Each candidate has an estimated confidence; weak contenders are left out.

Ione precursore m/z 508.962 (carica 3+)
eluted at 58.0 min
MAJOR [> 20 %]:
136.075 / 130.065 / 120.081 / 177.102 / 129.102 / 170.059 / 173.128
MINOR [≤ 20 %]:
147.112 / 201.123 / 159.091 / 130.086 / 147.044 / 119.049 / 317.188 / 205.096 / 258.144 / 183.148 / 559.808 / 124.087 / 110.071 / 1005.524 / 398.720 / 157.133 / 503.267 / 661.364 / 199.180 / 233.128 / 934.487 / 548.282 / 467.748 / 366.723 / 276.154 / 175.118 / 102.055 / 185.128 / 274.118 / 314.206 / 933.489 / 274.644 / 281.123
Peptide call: VPFFGIYLTNILK 50%
Observed mass: 1523.864 Da
Identified fragments: 120.081 [F immonium], 129.102 [y1-H2O], 130.086 [y1-NH3], 136.075 [Y immonium], 147.112 [y1], 548.282 [b5], 661.364 [b6]

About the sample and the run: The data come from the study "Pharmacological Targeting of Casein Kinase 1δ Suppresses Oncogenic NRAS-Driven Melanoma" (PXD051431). Taxon: Homo sapiens. Sample conditions: material: cells; treatment: bait: FLAG-S-USP46; extract: tandem affinity purification (anti-FLAG then S-protein). Proteolysis was carried out with trypsin. Fragmentation by HCD; spectra measured on Q Exactive.